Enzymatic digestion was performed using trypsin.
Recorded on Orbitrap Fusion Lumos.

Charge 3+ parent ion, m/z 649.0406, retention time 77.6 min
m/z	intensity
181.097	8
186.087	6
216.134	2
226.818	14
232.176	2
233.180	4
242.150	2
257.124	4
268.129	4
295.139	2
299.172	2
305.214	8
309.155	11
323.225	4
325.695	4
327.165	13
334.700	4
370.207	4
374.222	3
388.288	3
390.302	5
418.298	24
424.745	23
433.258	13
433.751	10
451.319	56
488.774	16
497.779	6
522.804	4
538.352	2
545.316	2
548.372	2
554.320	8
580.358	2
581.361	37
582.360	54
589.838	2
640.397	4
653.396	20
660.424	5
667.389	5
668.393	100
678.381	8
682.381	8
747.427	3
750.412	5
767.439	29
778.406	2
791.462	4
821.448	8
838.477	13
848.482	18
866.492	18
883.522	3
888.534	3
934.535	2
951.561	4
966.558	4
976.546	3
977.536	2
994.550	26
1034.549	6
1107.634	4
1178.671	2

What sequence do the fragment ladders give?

The precursor has m/z 649.0406 and charge 3+, which gives a neutral mass of 1944.100 Da.

y series | from C-terminus | start H2O + H+ (19.018):
y1 451.319: +432.301 = K(+304.21)
y2 582.360: +131.041 = M
y3 653.396: +71.036 = A
y4 767.439: +114.043 = N
y5 838.477: +71.038 = A
y6 951.561: +113.084 = L/I
From the final y ion to the full peptide (MH+): 993.55 = a gap that this step does not resolve

b series, reading in from the N-terminus, initial value a proton (1.007):
b1 418.298: +417.291 = L/I with the terminal +304.21
b2 581.361: +163.063 = Y
b3 668.393: +87.032 = S
b5 866.492: +198.099 = perhaps P + T (order unknown)
b6 994.550: +128.058 = Q
b7 1107.634: +113.084 = L/I
b8 1178.671: +71.037 = A

Together the steps give (tmtpro)-LYS[gap 198.099]QLANAMK(tmtpro), with each open stretch written as its mass. Each L may be isoleucine.

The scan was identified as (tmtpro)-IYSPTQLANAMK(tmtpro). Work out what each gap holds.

The gap of 198.099 is PT, calculated 198.100.
Whole peptide: calculated 1944.100 Da, measured 1944.100.

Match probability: 0.99
Explained peaks:
451.319	y1+
582.360	y2+
653.396	y3+
767.439	y4+
838.477	y5+
951.561	y6+
418.298	b1+
581.361	b2+
668.393	b3+
866.492	b5+
994.550	b6+
1107.634	b7+
1178.671	b8+
750.412	y4-NH3+
821.448	y5-NH3+
934.535	y6-NH3+
848.482	b5-H2O+
976.546	b6-H2O+
390.302	a1+
640.397	a3+
966.558	a6+
186.087	int(AN)
242.150	int(QL)
257.124	int(ANA)
299.172	int(LAN)
309.155	int(PTQ-H2O)
327.165	int(PTQ)
370.207	int(LANA)
305.214	intact tag